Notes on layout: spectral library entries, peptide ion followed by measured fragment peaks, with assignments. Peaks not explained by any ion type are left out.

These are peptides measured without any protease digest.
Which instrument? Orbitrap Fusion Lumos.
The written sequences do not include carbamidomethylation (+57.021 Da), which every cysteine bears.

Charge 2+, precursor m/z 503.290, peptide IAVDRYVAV
Mz:892.486; relInt:90; ann:y8
Mz:888.491; relInt:27; ann:b8
Mz:860.496; relInt:8; ann:a8
Mz:821.449; relInt:100; ann:y7
Mz:817.456; relInt:35; ann:b7
Mz:789.463; relInt:31; ann:a7
Mz:722.383; relInt:26; ann:y6
Mz:718.387; relInt:21; ann:b6
Mz:704.370; relInt:18; ann:y6-H2O
Mz:690.390; relInt:11; ann:a6
Mz:607.356; relInt:7; ann:y5
Mz:555.324; relInt:3; ann:b5
Mz:534.266; relInt:6; ann:int VDRY
Mz:359.696; relInt:2; ann:b6^2
Mz:189.123; relInt:15; ann:y2
Mz:185.128; relInt:24; ann:b2
Mz:171.112; relInt:3; ann:y2-H2O
Mz:157.133; relInt:21; ann:a2
Mz:136.075; relInt:9; ann:imm(Y)
Mz:118.086; relInt:9; ann:y1
Probability correct: 99%

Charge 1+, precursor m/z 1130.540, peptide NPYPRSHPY
Mz:1113.502; relInt:100; ann:p-NH3
Mz:1112.515; relInt:41; ann:p-H2O
Mz:1016.487; relInt:15; ann:y8
Mz:919.435; relInt:15; ann:y7
Mz:852.409; relInt:17; ann:b7
Mz:835.379; relInt:23; ann:b7-NH3
Mz:824.413; relInt:23; ann:a7
Mz:756.370; relInt:15; ann:y6
Mz:739.348; relInt:36; ann:y6-NH3
Mz:715.352; relInt:12; ann:b6
Mz:687.356; relInt:15; ann:a6
Mz:628.322; relInt:12; ann:b5
Mz:375.163; relInt:14; ann:b3
Mz:136.075; relInt:12; ann:imm(Y)
Mz:110.071; relInt:3; ann:imm(H)
Probability correct: 99%

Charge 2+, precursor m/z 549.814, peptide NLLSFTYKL
Mz:871.489; relInt:100; ann:y7
Mz:853.481; relInt:5; ann:y7-H2O
Mz:758.406; relInt:61; ann:y6
Mz:740.399; relInt:6; ann:y6-H2O
Mz:671.372; relInt:10; ann:y5
Mz:524.308; relInt:10; ann:y4
Mz:423.257; relInt:8; ann:y3
Mz:393.212; relInt:3; ann:int TYK
Mz:341.217; relInt:15; ann:b3
Mz:336.155; relInt:7; ann:int SFT
Mz:318.144; relInt:7; ann:int SFT-H2O
Mz:292.164; relInt:12; ann:int YK
Mz:260.196; relInt:19; ann:y2
Mz:235.107; relInt:4; ann:int SF
Mz:228.133; relInt:31; ann:b2
Mz:207.112; relInt:3; ann:int SF-CO
Mz:201.123; relInt:5; ann:int LS
Mz:200.139; relInt:96; ann:a2
Mz:183.112; relInt:12; ann:int LS-H2O
Mz:136.075; relInt:7; ann:imm(Y)
Mz:132.101; relInt:4; ann:y1
Mz:120.080; relInt:25; ann:imm(F)
Probability correct: 95%
Runners-up: LNLSFTYLK [5%]

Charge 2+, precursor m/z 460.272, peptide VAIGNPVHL
Mz:820.465; relInt:53; ann:y8
Mz:803.442; relInt:2; ann:y8-NH3
Mz:749.428; relInt:78; ann:y7
Mz:732.406; relInt:2; ann:y7-NH3
Mz:636.345; relInt:100; ann:y6
Mz:579.324; relInt:16; ann:y5
Mz:552.313; relInt:3; ann:b6
Mz:535.286; relInt:2; ann:b6-NH3
Mz:465.280; relInt:49; ann:y4
Mz:448.229; relInt:2; ann:int NPVH
Mz:447.270; relInt:4; ann:y4-H2O
Mz:382.207; relInt:3; ann:int IGNP
Mz:368.228; relInt:3; ann:y3
Mz:368.192; relInt:6; ann:int GNPV
Mz:356.192; relInt:2; ann:int AIGN
Mz:334.186; relInt:8; ann:int PVH
Mz:311.170; relInt:2; ann:int NPV
Mz:285.155; relInt:8; ann:int IGN
Mz:284.196; relInt:2; ann:b3
Mz:269.160; relInt:80; ann:y2
Mz:269.125; relInt:6; ann:int GNP
Mz:251.150; relInt:6; ann:y2-H2O
Mz:237.134; relInt:2; ann:int VH
Mz:185.128; relInt:5; ann:int AI
Mz:171.112; relInt:46; ann:b2
Mz:157.133; relInt:14; ann:int AI-CO
Mz:143.118; relInt:48; ann:a2
Mz:110.071; relInt:9; ann:imm(H)
Probability correct: 99%

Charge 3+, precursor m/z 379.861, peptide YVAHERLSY
Mz:974.501; relInt:6; ann:y8
Mz:956.493; relInt:1; ann:b8
Mz:875.435; relInt:42; ann:y7
Mz:857.425; relInt:4; ann:y7-H2O
Mz:804.397; relInt:100; ann:y6
Mz:787.375; relInt:2; ann:y6-NH3
Mz:786.385; relInt:4; ann:y6-H2O
Mz:756.375; relInt:2; ann:b6
Mz:739.352; relInt:2; ann:b6-NH3
Mz:667.339; relInt:44; ann:y5
Mz:649.329; relInt:4; ann:y5-H2O
Mz:538.297; relInt:9; ann:y4
Mz:494.245; relInt:6; ann:int AHER
Mz:486.266; relInt:2; ann:int ERLS
Mz:423.209; relInt:3; ann:int HER
Mz:338.145; relInt:1; ann:int AHE
Mz:308.171; relInt:3; ann:int VAH
Mz:286.151; relInt:1; ann:int ER
Mz:269.110; relInt:3; ann:y2
Mz:267.108; relInt:1; ann:int HE
Mz:263.138; relInt:1; ann:b2
Mz:235.143; relInt:11; ann:a2
Mz:209.103; relInt:8; ann:int AH
Mz:182.081; relInt:8; ann:y1
Mz:181.108; relInt:4; ann:int AH-CO
Mz:171.112; relInt:2; ann:int VA
Mz:143.118; relInt:5; ann:int VA-CO
Mz:136.075; relInt:91; ann:imm(Y)
Mz:110.071; relInt:13; ann:imm(H)
Probability correct: 99%